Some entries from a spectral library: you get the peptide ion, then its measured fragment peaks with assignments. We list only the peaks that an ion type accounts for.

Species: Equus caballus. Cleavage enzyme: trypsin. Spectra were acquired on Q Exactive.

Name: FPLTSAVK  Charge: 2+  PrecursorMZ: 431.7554
130.087 → 0.58 (y1-NH3)
143.118 → 0.05 (int AV-CO)
147.113 → 0.63 (y1)
159.076 → 0.06 (int SA)
171.076 → 0.06 (int TS-H2O)
171.113 → 0.25 (int AV)
183.149 → 1.00 (int PL-CO)
187.144 → 0.04 (int LT-CO)
189.087 → 0.02 (int TS)
211.144 → 0.34 (int PL)
215.139 → 0.08 (int LT)
217.134 → 0.33 (a2)
228.170 → 0.08 (y2-H2O)
229.154 → 0.03 (y2-NH3)
242.114 → 0.19 (int TSA-H2O)
245.129 → 0.17 (b2)
246.181 → 0.29 (y2)
258.145 → 0.07 (int SAV)
260.124 → 0.26 (int TSA)
294.182 → 0.11 (int PLT-H2O)
312.192 → 0.19 (int PLT)
317.218 → 0.13 (y3)
359.192 → 0.11 (int TSAV)
373.208 → 0.11 (int LTSA)
399.223 → 0.06 (int PLTS)
404.251 → 0.22 (y4)
470.261 → 0.21 (int PLTSA)
487.286 → 0.04 (y5-H2O)
505.298 → 0.73 (y5)
569.329 → 0.06 (int PLTSAV)
600.371 → 0.08 (y6-H2O)
618.383 → 0.65 (y6)
715.435 → 0.28 (y7)
Confidence: 99%

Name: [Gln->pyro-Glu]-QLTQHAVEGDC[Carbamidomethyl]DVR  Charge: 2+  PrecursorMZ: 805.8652
158.093 → 0.04 (y1-NH3)
175.119 → 0.21 (y1)
181.108 → 0.05 (int HA-CO)
197.128 → 0.02 (a2)
209.103 → 0.12 (int HA)
212.103 → 0.05 (int TQ-H2O)
215.139 → 0.02 (int LT)
225.123 → 0.03 (b2)
230.114 → 0.06 (int TQ)
257.161 → 0.05 (y2-NH3)
266.125 → 0.02 (int QH)
274.187 → 1.00 (y2)
276.065 → 0.02 (int DC[Carbamidomethyl])
308.160 → 0.03 (b3-H2O)
325.187 → 0.05 (int LTQ-H2O)
326.171 → 0.07 (b3)
343.197 → 0.04 (int LTQ)
367.173 → 0.02 (int TQH)
389.214 → 0.02 (y3)
436.218 → 0.03 (b4-H2O)
549.245 → 0.20 (y4)
563.293 → 0.26 (a5)
573.277 → 0.03 (b5-H2O)
574.261 → 0.04 (b5-NH3)
591.289 → 0.34 (b5)
634.331 → 0.06 (a6)
645.300 → 0.02 (b6-NH3)
662.326 → 0.26 (b6)
664.271 → 0.02 (y5)
721.294 → 0.19 (y6)
733.401 → 0.02 (a7)
761.394 → 0.09 (b7)
832.323 → 0.03 (y7-H2O)
850.336 → 0.21 (y7)
890.436 → 0.05 (b8)
949.404 → 0.30 (y8)
1020.442 → 0.38 (y9)
1062.479 → 0.02 (b10)
1157.500 → 0.14 (y10)
1337.543 → 0.05 (b12)
Confidence: 99%